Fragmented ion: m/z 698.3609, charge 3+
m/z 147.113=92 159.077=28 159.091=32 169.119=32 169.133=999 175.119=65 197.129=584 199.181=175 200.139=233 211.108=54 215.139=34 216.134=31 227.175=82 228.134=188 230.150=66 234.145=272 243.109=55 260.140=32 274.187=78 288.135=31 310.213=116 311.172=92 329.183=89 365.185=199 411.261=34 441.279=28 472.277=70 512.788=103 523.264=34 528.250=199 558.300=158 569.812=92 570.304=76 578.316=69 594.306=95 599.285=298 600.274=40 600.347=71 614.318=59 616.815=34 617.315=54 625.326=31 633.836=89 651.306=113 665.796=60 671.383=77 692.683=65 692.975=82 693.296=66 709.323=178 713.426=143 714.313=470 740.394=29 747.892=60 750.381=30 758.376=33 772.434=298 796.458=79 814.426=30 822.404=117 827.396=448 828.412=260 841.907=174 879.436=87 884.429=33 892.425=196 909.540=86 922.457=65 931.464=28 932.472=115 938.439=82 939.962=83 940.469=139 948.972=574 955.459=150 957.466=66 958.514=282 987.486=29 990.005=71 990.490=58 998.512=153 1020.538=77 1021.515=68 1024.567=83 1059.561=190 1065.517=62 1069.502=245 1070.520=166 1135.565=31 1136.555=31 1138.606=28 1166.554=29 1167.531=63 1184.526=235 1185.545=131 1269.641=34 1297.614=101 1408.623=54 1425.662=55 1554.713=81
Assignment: PVLTKEQLDNQLDAYMSK (99%)
Modifications: none | Calculated mass: 2092.0511 Da | Cleavages seen: 17 of 17 | Protein's organism: Homo sapiens | Precursor neutral mass: 2092.061 Da | Stretches of unproven order: none
What each peak is:
- 147.11: y1
- 234.15: y2
- 365.19: y3
- 528.25: y4
- 599.29: y5
- 714.31: y6
- 827.40: y7
- 955.46: y8
- 1069.50: y9
- 1184.53: y10
- 1297.61: y11
- 1425.66: y12
- 1554.71: y13
- 841.91: y14++
- 892.43: y15++
- 948.97: y16++
- 998.51: y17++
- 197.13: b2
- 310.21: b3
- 411.26: b4
- 796.46: b7
- 909.54: b8
- 1024.57: b9
- 512.79: b9++
- 1138.61: b10
- 569.81: b10++
- 633.84: b11++
- 747.89: b13++
- 216.13: y2-H2O
- 939.96: y16-H2O++
- 625.33: b11-NH3++
- 169.13: a2
- 692.68: parent-NH3+++
- 215.14: LT internal
- 230.15: TK internal
- 243.11: NQ internal
- 472.28: LTKE internal
- 940.47: y16-H2O++ isotope

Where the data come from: Sample source (organism): Homo sapiens. Conditions of this sample: strain: HEK293T; material: cells. Digestion of the proteins employed trypsin. Fragmentation by HCD.